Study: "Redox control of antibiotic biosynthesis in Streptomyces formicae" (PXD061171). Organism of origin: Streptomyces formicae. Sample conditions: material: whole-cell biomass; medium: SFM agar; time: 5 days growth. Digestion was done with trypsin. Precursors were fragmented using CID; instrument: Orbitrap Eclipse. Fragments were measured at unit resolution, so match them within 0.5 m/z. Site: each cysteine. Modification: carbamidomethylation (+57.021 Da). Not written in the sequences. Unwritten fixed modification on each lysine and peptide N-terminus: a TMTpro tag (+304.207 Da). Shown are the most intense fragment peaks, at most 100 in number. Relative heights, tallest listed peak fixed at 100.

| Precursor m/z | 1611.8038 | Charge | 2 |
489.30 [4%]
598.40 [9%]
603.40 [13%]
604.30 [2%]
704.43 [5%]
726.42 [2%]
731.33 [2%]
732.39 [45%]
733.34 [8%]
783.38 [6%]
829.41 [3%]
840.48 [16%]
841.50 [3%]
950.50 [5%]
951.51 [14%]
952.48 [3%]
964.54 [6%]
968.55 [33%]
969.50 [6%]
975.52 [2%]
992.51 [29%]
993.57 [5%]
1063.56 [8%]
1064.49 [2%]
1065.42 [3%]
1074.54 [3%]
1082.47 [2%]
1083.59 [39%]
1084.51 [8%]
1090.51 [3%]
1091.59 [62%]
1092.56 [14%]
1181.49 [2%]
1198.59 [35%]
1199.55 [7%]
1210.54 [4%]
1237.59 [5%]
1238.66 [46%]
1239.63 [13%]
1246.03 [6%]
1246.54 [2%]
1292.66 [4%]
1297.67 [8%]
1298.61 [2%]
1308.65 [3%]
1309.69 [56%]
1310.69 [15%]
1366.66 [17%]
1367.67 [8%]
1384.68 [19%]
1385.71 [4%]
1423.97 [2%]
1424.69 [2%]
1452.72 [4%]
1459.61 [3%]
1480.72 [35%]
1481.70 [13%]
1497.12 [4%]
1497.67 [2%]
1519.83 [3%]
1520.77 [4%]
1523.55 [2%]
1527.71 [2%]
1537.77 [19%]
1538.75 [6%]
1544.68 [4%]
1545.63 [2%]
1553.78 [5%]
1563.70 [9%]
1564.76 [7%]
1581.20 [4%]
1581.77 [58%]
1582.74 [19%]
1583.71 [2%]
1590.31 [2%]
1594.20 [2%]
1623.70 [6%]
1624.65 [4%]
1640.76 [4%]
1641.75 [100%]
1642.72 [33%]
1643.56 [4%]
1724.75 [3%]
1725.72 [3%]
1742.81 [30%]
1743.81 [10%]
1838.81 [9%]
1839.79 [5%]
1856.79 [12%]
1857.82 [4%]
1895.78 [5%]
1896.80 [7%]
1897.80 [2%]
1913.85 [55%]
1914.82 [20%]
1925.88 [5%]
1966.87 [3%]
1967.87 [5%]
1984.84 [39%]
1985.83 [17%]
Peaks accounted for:
598.40,y2 +FK
726.42,y3 +Q
783.38,y4 +G
840.48,y5 +G
968.55,y6 +Q
1083.59,y7 +D
1198.59,y8 +D
1297.67,y9 +V
1384.68,y10 +S
1544.68,y11 +C
1641.75,y12 +P
1742.81,y13 +T
1856.79,y14 +N
1913.85,y15 +G
1984.84,y16 +A
1246.03,y20^2+
489.30,b2 +AL
603.40,b3 +N
732.39,b4 +E
829.41,b5 +P
992.51,b6 +Y
1091.59,b7 +V
1238.66,b8 +F
1309.69,b9 +A
1480.72,b11 +GN
1581.77,b12 +T
1925.88,b15 +PCS
950.50,y6-H2O
951.51,y6-NH3
1181.49,y8-NH3
1527.71,y11-NH3
1623.70,y12-H2O
1724.75,y13-H2O
1895.78,y15-H2O
1896.80,y15-NH3
1966.87,y16-H2O
1967.87,y16-NH3
975.52,b6-NH3
1074.54,b7-NH3
1292.66,b9-NH3
1563.70,b12-H2O
704.43,a4
964.54,a6
1063.56,a7
1452.72,a11
1553.78,a12
1366.66,b10 or y10-H2O
1838.81,b14 or y14-H2O
604.30,b3 isotope
733.34,b4 isotope
841.50,y5 isotope
952.48,y6-NH3 isotope
969.50,y6 isotope
993.57,b6 isotope
1084.51,y7 isotope
1092.56,b7 isotope
1199.55,y8 isotope
1239.63,b8 isotope
1298.61,y9 isotope
1310.69,b9 isotope
1385.71,y10 isotope
1481.70,b11 isotope
1545.63,y11 isotope
1582.74,b12 isotope
1642.72,y12 isotope
1743.81,y13 isotope
1857.82,y14 isotope
1897.80,y15-NH3 isotope
1914.82,y15 isotope
1985.83,y16 isotope
Peptide call: ALNEPYVFAGNTPCSVDDQGGQFK
Match confidence: high
Molecular formula: C130[13C]14H218N32[15N]4O45S; Cleavages seen: 21 of 23; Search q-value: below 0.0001; From protein: Signal peptidase I (KY5_5782, A0A291QG76); Measured neutral mass: 3221.593 Da